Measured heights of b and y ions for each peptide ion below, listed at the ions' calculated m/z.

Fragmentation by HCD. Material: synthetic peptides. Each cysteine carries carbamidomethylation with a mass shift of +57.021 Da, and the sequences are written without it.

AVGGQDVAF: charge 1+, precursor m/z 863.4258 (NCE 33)
(171.113 33) <b(2)>
(228.134 12) <b(3)>
(237.123 12) <y(2)>
(285.156 13) <b(4)>
(413.214 23) <b(5)>
(528.241 100) <b(6)>
(627.310 19) <b(7)>
(698.347 7) <b(8)>

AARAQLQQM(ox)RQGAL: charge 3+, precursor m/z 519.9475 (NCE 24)
(132.102 38) <y(1)>
(143.081 1) <b(2)>
(203.139 11) <y(2)>
(249.643 6) <b(5)^2+>
(260.160 3) <y(3)>
(299.183 2) <b(3)>
(306.185 10) <b(6)^2+>
(370.220 26) <b(4)>
(388.219 1) <y(4)>
(410.211 7) <y(7)^2+>
(434.243 9) <b(8)^2+>
(474.240 4) <y(8)^2+>
(498.278 24) <b(5)>
(507.761 4) <b(9)^2+>
(530.782 2) <y(9)^2+>
(544.320 11) <y(5)>
(585.812 9) <b(10)^2+>
(611.362 21) <b(6)>
(649.841 14) <b(11)^2+>
(678.352 50) <b(12)^2+>
(691.356 17) <y(6)>
(708.380 3) <y(12)^2+>
(713.870 100) <b(13)^2+>
(739.421 12) <b(7)>
(819.414 30) <y(7)>
(947.473 5) <y(8)>

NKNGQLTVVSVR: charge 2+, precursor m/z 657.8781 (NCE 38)
(175.119 43) <y(1)>
(243.145 23) <b(2)>
(274.187 5) <y(2)>
(357.188 11) <b(3)>
(361.219 15) <y(3)>
(414.210 7) <b(4)>
(460.288 17) <y(4)>
(536.809 3) <y(10)^2+>
(542.268 4) <b(5)>
(559.356 19) <y(5)>
(600.857 10) <y(11)^2+>
(660.404 43) <y(6)>
(773.488 43) <y(7)>
(901.547 17) <y(8)>
(958.568 94) <y(9)>
(1072.611 100) <y(10)>

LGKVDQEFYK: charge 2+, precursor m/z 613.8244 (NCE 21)
(147.113 28) <y(1)>
(299.208 41) <b(3)>
(310.176 22) <y(2)>
(398.276 49) <b(4)>
(457.245 20) <y(3)>
(513.303 31) <b(5)>
(528.772 94) <y(8)^2+>
(557.282 83) <y(9)^2+>
(586.287 7) <y(4)>
(641.362 6) <b(6)>
(714.346 41) <y(5)>
(770.404 14) <b(7)>
(829.373 88) <y(6)>
(917.473 23) <b(8)>
(928.441 100) <y(7)>
(1080.536 34) <b(9)>

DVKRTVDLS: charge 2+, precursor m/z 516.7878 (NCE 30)
(106.050 14) <y(1)>
(215.103 15) <b(2)>
(219.134 20) <y(2)>
(300.677 3) <b(5)^2+>
(350.211 22) <b(6)^2+>
(407.725 100) <b(7)^2+>
(409.740 21) <y(7)^2+>
(459.274 53) <y(8)^2+>
(464.267 59) <b(8)^2+>
(600.346 16) <b(5)>
(690.378 17) <y(6)>
(699.415 21) <b(6)>
(814.442 41) <b(7)>
(818.473 25) <y(7)>
(927.526 12) <b(8)>

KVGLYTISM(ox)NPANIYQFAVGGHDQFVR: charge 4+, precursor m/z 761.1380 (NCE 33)
(175.119 24) <y(1)>
(228.171 4) <b(2)>
(274.187 5) <y(2)>
(285.192 3) <b(3)>
(398.276 5) <b(4)>
(401.204 10) <y(6)^2+>
(421.256 6) <y(3)>
(429.714 4) <y(7)^2+>
(458.225 16) <y(8)^2+>
(507.759 11) <y(9)^2+>
(543.278 12) <y(10)^2+>
(549.314 38) <y(4)>
(561.340 11) <b(5)>
(616.812 15) <y(11)^2+>
(640.323 5) <y(17)^3+>
(662.387 21) <b(6)>
(664.341 15) <y(5)>
(680.841 6) <y(12)^2+>
(703.361 3) <b(13)^2+>
(759.903 2) <b(14)^2+>
(762.373 49) <y(13)^2+>
(775.471 22) <b(7)>
(801.400 12) <y(6)>
(818.915 6) <y(14)^2+>
(858.422 22) <y(7)>
(862.503 8) <b(8)>
(875.937 9) <y(15)^2+>
(905.464 3) <b(16)^2+>
(911.455 6) <y(16)^2+>
(915.443 100) <y(8)>
(923.455 3) <b(25)^3+>
(959.982 8) <y(17)^2+>
(1009.539 11) <b(9)>
(1014.512 50) <y(9)>
(1085.549 40) <y(10)>
(1090.521 3) <y(19)^2+>
(1123.582 21) <b(10)>
(1232.617 36) <y(11)>
(1360.676 13) <y(12)>
(1523.739 16) <y(13)>

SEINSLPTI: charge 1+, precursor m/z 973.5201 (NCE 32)
(217.082 39) <b(2)>
(233.150 18) <y(2)>
(330.166 30) <b(3)>
(330.202 100) <y(3)>
(443.286 11) <y(4)>
(444.209 12) <b(4)>
(531.241 43) <b(5)>
(644.325 9) <b(6)>

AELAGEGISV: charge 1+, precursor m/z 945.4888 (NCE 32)
(201.087 60) <b(2)>
(205.118 25) <y(2)>
(314.171 100) <b(3)>
(318.202 4) <y(3)>
(375.224 3) <y(4)>
(385.208 33) <b(4)>
(442.230 25) <b(5)>
(504.266 4) <y(5)>
(561.288 7) <y(6)>
(571.272 21) <b(6)>
(628.294 71) <b(7)>
(632.325 6) <y(7)>
(741.378 12) <b(8)>
(745.409 3) <y(8)>
(828.410 4) <b(9)>

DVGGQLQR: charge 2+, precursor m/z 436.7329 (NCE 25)
(175.119 3) <y(1)>
(215.103 22) <b(2)>
(272.124 3) <b(3)>
(272.664 2) <y(4)^2+>
(303.178 4) <y(2)>
(329.146 1) <b(4)>
(329.685 4) <y(6)^2+>
(379.219 2) <y(7)^2+>
(416.262 7) <y(3)>
(544.320 4) <y(4)>
(601.342 8) <y(5)>
(658.363 100) <y(6)>

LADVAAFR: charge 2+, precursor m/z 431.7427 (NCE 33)
(175.119 45) <y(1)>
(185.128 28) <b(2)>
(300.155 28) <b(3)>
(322.187 6) <y(2)>
(393.224 12) <y(3)>
(464.262 51) <y(4)>
(563.330 47) <y(5)>
(678.357 100) <y(6)>
(749.394 53) <y(7)>

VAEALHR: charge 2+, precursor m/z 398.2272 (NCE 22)
(171.113 52) <b(2)>
(175.119 11) <y(1)>
(248.653 2) <y(4)^2+>
(300.155 12) <b(3)>
(312.178 13) <y(2)>
(313.174 28) <y(5)^2+>
(348.693 57) <y(6)^2+>
(371.193 5) <b(4)>
(425.262 20) <y(3)>
(484.277 1) <b(5)>
(496.299 35) <y(4)>
(621.336 4) <b(6)>
(625.342 100) <y(5)>
(696.379 58) <y(6)>

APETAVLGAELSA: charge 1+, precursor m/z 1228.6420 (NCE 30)
(169.097 6) <b(2)>
(298.140 8) <b(3)>
(399.187 53) <b(4)>
(470.225 58) <b(5)>
(569.293 100) <b(6)>
(660.356 14) <y(7)>
(682.377 42) <b(7)>
(739.398 30) <b(8)>
(759.425 5) <y(8)>
(810.436 29) <b(9)>
(939.478 44) <b(10)>
(1052.562 14) <b(11)>